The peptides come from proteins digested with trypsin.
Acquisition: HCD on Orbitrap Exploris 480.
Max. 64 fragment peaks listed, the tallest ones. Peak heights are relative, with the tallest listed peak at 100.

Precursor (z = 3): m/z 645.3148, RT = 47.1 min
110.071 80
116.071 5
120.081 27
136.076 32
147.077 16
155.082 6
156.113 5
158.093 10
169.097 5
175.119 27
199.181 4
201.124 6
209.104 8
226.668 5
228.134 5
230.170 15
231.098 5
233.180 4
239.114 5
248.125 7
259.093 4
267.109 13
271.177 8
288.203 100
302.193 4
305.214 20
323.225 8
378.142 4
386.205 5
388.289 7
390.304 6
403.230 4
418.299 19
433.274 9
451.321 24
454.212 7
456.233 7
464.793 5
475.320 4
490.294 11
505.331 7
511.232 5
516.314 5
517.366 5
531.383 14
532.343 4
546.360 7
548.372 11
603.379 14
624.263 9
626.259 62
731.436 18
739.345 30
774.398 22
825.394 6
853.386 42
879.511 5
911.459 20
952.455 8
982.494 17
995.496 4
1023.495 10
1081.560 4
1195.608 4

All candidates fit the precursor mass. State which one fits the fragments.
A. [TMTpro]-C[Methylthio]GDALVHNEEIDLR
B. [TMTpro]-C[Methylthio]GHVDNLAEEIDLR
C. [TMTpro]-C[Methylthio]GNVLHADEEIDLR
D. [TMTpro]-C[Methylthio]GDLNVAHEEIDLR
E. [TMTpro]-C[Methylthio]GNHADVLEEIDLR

[TMTpro]-C[Methylthio]GDLNVAHEEIDLR, listed as D. b and y ions matched in the spectrum: 8 for A, 7 for B, 7 for C, 17 for D and 7 for E.

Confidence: 0.99
Annotation: 110.071 = immonium H | 158.093 = y1-NH3 | 175.119 = y1 | 209.104 = AH internal | 228.134 = LN internal | 231.098 = EE-CO internal | 239.114 = HE-CO internal | 259.093 = EE internal | 267.109 = HE internal | 271.177 = y2-NH3 | 288.203 = y2 | 305.214 = tag ion | 386.205 = y3-NH3 | 403.230 = y3 | 454.212 = b1 | 456.233 = y7++ | 511.232 = b2 | 516.314 = y4 | 626.259 = b3 | 739.345 = b4 | 774.398 = y6 | 825.394 = a5 | 853.386 = b5 | 911.459 = y7 | 952.455 = b6 | 982.494 = y8 | 995.496 = a7 | 1023.495 = b7 | 1081.560 = y9 | 1195.608 = y10